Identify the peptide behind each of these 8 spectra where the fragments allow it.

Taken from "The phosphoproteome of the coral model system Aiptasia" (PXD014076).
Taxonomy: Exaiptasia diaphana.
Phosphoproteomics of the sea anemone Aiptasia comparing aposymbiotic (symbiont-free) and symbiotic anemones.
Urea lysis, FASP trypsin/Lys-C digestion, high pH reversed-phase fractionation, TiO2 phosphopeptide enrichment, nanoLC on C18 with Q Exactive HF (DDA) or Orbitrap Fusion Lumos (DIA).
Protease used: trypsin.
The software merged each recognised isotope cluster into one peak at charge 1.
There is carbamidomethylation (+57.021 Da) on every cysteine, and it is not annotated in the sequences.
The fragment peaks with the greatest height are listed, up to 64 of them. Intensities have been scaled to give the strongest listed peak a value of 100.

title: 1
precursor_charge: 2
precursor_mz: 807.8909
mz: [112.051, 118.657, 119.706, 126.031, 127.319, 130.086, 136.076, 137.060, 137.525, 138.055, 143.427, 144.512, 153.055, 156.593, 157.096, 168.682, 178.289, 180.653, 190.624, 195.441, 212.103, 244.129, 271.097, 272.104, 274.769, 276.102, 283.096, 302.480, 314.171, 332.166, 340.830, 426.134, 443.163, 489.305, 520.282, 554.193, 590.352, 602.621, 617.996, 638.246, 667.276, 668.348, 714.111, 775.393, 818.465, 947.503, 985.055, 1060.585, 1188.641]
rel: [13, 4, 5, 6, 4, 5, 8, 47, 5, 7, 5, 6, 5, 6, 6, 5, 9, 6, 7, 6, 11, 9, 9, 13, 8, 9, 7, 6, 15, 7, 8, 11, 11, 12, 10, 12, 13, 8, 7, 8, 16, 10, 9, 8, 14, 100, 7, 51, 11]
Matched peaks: y(1)-NH3 130.09 | imm Y 136.08 | internal M[+15.9949]Q 276.10 | b(3) 426.13 | y(4) 489.31 | b(4) 554.19 | y(5) 590.35 | b(5) 667.28 | y(11) 2+ 668.35 | prec-CH4SO 2+ 775.39 | y(7) 818.47 | y(8) 947.50 | y(9) 1060.59 | y(10) 1188.64
Candidate sequences:
1. YDM[+15.9949]QIEDLTTQLK at M+1, very high, 99%

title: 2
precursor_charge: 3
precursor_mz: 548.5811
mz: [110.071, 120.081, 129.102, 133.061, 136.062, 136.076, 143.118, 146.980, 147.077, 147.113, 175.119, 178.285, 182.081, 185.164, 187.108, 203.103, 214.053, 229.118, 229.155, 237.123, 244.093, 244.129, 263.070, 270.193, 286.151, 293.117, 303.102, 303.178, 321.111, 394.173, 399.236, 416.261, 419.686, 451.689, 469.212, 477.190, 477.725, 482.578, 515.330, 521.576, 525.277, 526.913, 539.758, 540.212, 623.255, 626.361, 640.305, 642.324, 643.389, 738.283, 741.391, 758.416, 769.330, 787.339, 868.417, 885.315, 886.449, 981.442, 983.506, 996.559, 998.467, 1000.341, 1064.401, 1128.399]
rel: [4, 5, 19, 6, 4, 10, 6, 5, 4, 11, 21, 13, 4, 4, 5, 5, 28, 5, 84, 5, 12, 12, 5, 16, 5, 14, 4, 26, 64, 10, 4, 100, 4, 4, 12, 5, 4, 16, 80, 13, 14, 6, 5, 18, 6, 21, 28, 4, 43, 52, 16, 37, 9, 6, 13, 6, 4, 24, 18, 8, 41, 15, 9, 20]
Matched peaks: y(1) 175.12 | internal DQ 244.09 | internal DM[+15.9949] 263.07 | b(2) 270.19 | y(2)-NH3 286.15 | y(2) 303.18 | b(7)-H3PO4 2+ 394.17 | y(3)-NH3 399.24 | y(3) 416.26 | b(8)-H3PO4 2+ 451.69 | y(4) 515.33 | b(5)-H3PO4 525.28 | prec-CH4SO 3+ 526.91 | b(5) 623.26 | y(5)-NH3 626.36 | b(6)-H3PO4 640.31 | y(5) 643.39 | b(6) 738.28 | y(6)-NH3 741.39 | y(6) 758.42 | b(7)-H3PO4 787.34 | b(7) 885.32 | b(8) 1000.34 | b(9)-CH4SO 1064.40 | b(9) 1128.40
Candidate sequences:
1. RIS[+79.9663]ADDM[+15.9949]DQVLQR at M+1, very high, 99%

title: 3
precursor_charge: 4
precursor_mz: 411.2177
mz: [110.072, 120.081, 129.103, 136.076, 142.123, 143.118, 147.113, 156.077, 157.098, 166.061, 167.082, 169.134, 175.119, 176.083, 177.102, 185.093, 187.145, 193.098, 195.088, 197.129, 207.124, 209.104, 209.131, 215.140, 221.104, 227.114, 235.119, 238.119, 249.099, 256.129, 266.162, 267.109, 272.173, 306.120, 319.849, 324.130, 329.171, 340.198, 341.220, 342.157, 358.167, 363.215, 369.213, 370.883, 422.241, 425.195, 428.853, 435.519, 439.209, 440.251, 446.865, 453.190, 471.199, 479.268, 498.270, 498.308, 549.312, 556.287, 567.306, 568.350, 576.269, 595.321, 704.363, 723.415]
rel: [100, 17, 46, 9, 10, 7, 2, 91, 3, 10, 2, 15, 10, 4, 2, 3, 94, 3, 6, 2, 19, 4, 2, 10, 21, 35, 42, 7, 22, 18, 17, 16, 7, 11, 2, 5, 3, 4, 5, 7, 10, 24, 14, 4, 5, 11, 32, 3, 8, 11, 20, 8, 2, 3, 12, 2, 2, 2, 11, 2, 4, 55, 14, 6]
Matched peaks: imm H 110.07 | imm F 120.08 | y(1) 156.08 | internal PS-CO 157.10 | internal PS-H2O 167.08 | internal PS 185.09 | a(2) 187.15 | internal HG 195.09 | b(2)-H2O 197.13 | internal PH-CO 207.12 | y(2)-H2O 209.10 | b(2) 215.14 | y(2) 227.11 | internal PH 235.12 | internal PSA-H2O 238.12 | internal EH-H2O 249.10 | internal PSA 256.13 | internal HK 266.16 | internal EH 267.11 | internal EHG-H2O 306.12 | y(9) 3+ 319.85 | internal EHG 324.13 | y(3) 340.20 | internal HGF 342.16 | internal PHK 363.22 | internal PSAL 369.21 | internal HGFP 439.21 | internal PSALA 440.25 | internal EHGF 471.20 | y(9) 2+ 479.27 | y(5) 498.27 | y(6) 595.32 | y(7) 723.42
Candidate sequences:
1. TIEHGFPHKPSALAH, very high, 99%

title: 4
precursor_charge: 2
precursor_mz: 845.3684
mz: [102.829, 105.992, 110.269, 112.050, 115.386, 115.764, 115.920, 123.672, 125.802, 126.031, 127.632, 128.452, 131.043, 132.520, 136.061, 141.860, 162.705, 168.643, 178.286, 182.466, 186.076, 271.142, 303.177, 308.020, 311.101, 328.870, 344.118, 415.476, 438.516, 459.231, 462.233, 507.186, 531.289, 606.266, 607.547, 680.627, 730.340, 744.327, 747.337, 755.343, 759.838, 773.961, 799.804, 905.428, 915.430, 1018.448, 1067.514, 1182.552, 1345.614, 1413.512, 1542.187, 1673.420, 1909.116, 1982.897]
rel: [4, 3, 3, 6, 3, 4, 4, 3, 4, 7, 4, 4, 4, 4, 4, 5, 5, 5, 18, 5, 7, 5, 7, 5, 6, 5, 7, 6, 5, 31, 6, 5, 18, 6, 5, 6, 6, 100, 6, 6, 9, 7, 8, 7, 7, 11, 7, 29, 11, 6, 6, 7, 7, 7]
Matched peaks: y(2) 303.18 | b(3) 344.12 | b(4) 507.19 | y(4) 531.29 | y(11) 2+ 730.34 | y(8) 1067.51 | y(9) 1182.55 | y(10) 1345.61
Candidate sequences:
1. DNNYDFNFQDIQR at M+1, very high, 99%

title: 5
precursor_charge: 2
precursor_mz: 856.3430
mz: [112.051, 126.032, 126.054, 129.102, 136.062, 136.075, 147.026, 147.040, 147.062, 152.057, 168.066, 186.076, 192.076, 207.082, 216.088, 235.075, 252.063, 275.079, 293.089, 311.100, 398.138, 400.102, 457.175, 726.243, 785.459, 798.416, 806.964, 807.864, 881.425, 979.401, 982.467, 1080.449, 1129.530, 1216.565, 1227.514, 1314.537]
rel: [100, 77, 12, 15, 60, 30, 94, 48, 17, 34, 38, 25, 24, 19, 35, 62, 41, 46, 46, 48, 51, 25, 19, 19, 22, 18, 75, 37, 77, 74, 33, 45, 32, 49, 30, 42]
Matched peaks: imm Y 136.08 | a(2) 207.08 | b(2) 235.08 | b(3) 398.14 | y(6) 726.24 | y(8)-H3PO4 881.43 | y(8) 979.40 | y(9)-H3PO4 982.47 | y(9) 1080.45 | y(10)-H3PO4 1129.53 | y(11)-H3PO4 1216.57 | y(10) 1227.51 | y(11) 1314.54
Candidate sequences:
1. M[+15.9949]SYSFTPRPNS[+79.9663]QNS, moderate, 70%
2. M[+15.9949]SYSFTPRPNSQNS[+79.9663], very low, 20%
The peaks do not settle the modification site.

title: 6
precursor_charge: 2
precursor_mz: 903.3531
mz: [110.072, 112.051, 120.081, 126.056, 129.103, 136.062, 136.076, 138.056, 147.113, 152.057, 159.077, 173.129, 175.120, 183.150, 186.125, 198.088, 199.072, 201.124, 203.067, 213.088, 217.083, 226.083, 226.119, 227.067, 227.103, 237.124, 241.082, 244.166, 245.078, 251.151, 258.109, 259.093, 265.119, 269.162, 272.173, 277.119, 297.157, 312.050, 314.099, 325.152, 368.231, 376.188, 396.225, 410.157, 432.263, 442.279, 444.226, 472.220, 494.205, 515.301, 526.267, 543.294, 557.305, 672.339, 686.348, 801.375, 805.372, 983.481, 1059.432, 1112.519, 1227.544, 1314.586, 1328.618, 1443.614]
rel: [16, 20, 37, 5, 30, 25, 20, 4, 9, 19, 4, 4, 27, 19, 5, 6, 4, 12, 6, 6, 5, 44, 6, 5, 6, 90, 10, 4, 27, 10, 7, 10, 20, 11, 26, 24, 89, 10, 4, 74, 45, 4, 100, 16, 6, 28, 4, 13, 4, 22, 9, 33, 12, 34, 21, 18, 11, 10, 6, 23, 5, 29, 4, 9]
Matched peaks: imm Y 136.08 | y(1) 175.12 | a(2) 237.12 | b(2) 265.12 | y(2) 272.17 | y(3)-NH3 368.23 | y(4) 442.28 | y(5) 557.31 | y(6) 686.35 | y(7) 801.38 | y(9)-H3PO4 983.48 | y(10)-H3PO4 1112.52 | y(11)-H3PO4 1227.54 | y(12)-H3PO4 1314.59 | y(13)-H3PO4 1443.61
Candidate sequences:
1. TYESDES[+79.9663]LDEDGLPR, high, 90%

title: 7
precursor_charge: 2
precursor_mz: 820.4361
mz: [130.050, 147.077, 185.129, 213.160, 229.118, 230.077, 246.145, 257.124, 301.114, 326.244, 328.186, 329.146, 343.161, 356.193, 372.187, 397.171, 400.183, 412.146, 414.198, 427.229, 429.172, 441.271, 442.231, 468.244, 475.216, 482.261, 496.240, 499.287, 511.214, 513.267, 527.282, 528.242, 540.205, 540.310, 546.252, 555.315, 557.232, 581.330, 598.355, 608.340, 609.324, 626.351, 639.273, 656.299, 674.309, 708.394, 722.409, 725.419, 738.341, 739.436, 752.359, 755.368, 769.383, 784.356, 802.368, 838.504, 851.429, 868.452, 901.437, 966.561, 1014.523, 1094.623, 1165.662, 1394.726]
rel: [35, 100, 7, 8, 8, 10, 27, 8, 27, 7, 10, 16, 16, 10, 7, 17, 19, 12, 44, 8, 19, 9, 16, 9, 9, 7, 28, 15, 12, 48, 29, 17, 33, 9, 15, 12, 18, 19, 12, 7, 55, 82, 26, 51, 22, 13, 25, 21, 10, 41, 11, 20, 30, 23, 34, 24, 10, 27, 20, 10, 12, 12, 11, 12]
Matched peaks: y(1)-NH3 130.05 | y(1) 147.08 | b(2) 185.13 | internal LV 213.16 | y(2)-NH3 229.12 | internal ND 230.08 | y(2) 246.15 | internal QQ 257.12 | internal AND 301.11 | internal LVI 326.24 | internal DLV 328.19 | internal NDV 329.15 | y(3)-H2O 343.16 | internal VQQ 356.19 | b(4)-NH3 397.17 | internal ANDV 400.18 | b(4) 414.20 | internal VQQA 427.23 | internal QAND 429.17 | internal DLVI 441.27 | internal NDLV 442.23 | y(4) 475.22 | a(5) 499.29 | b(5) 527.28 | y(5)-H2O 528.24 | y(5) 546.25 | a(6) 598.36 | b(6)-H2O 608.34 | b(6)-NH3 609.32 | b(6) 626.35 | y(6)-H2O 656.30 | y(6) 674.31 | b(7)-NH3 722.41 | b(7) 739.44 | y(7)-H2O 784.36 | y(7) 802.37 | b(8) 838.50 | y(8) 901.44 | b(9) 966.56 | y(9) 1014.52 | b(10) 1094.62 | b(11) 1165.66 | b(13) 1394.73
Candidate sequences:
1. IANDLVIVQQANDVQ, very high, 99%

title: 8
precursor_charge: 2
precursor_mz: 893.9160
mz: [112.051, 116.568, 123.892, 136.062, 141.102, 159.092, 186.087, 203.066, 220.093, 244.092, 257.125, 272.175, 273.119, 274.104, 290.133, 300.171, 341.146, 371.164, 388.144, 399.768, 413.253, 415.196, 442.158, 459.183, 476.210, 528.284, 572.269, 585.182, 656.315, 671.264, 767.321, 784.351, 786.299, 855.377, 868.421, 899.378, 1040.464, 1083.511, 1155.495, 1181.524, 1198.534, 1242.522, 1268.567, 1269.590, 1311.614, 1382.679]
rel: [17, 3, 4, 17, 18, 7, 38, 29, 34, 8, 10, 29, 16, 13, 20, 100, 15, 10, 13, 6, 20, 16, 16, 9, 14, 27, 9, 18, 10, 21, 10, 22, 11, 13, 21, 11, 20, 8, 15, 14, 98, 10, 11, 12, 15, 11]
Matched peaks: imm W 159.09 | internal AN 186.09 | y(2)-NH3 203.07 | y(2) 220.09 | internal NE 244.09 | internal ANA 257.13 | a(2) 272.18 | y(3)-H2O 273.12 | y(3)-NH3 274.10 | b(2) 300.17 | internal PNE 341.15 | y(4)-NH3 388.14 | b(3) 413.25 | internal WLD 415.20 | y(5)-NH3 459.18 | y(5) 476.21 | b(4) 528.28 | y(6)-NH3 572.27 | internal PNESNE 671.26 | b(7) 868.42 | b(10)-NH3 1181.52 | b(10) 1198.53 | y(12)-NH3 1242.52 | b(11) 1311.61 | b(12) 1382.68
Candidate sequences:
1. IWLDPNESNEIANANS, very high, 99%